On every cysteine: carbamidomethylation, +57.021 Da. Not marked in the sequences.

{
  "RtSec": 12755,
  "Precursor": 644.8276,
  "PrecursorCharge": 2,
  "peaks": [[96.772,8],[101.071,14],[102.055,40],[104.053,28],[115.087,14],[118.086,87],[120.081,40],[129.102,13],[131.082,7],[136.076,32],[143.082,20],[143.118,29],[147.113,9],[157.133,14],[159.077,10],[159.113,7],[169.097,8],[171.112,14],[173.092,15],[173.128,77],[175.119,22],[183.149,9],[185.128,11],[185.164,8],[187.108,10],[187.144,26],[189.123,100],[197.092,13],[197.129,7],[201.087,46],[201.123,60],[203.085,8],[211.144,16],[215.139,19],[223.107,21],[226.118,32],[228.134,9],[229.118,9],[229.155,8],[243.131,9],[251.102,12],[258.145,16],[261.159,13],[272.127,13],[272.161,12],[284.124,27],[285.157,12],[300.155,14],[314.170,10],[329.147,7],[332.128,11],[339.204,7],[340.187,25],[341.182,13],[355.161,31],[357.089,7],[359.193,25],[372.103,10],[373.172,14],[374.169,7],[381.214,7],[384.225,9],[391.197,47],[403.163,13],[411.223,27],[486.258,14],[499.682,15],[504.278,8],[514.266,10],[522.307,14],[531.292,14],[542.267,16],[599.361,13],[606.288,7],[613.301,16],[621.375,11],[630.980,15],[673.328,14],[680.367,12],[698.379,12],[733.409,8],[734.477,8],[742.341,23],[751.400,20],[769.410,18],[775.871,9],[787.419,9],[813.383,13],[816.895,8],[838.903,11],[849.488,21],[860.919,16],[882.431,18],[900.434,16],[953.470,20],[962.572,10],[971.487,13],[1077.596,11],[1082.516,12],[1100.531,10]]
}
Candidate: SLGTPLEAMAEAV (secure)
Theoretical neutral mass: 1287.6381 Da
Mass error: +2.0 ppm
Explained intensity: 42%
Backbone bonds with an ion: 7 of 12
Neutral mass: 1287.641 Da
Peptide ends: one end was not made by the enzyme
Marked peaks:
- y2, 189.123
- y1, 118.086
- a2, 173.128
- b2, 201.123
- imm(E), 102.055
- imm(M), 104.053
- internal PLEA, 411.223
- b4, 359.193
- internal PLE, 340.187
- b10-H2O, 953.470
- b8-H2O, 751.400
- b8, 769.410
- b9-H2O, 882.431
- internal PLEAM, 542.267
- internal PLEAMA, 613.301
- b3, 258.145
- y3-H2O, 300.155
- y2-H2O, 171.112
- b10, 971.487
- b4-H2O, 341.182
- internal EAMA, 403.163
- internal AEA, 272.127
- b11-H2O, 1082.516
- b7-H2O, 680.367
- internal LGT, 272.161
- internal EAM, 332.128
- internal LEA, 314.170
- b11, 1100.531

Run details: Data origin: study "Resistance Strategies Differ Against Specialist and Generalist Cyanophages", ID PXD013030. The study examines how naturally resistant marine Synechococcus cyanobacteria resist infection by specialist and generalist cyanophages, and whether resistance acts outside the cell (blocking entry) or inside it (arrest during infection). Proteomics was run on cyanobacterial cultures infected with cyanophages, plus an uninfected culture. Sample details: organism: Synechococcus; treatment: cyanophage infection. Digested with trypsin. Instrument = Q Exactive; fragmentation = HCD.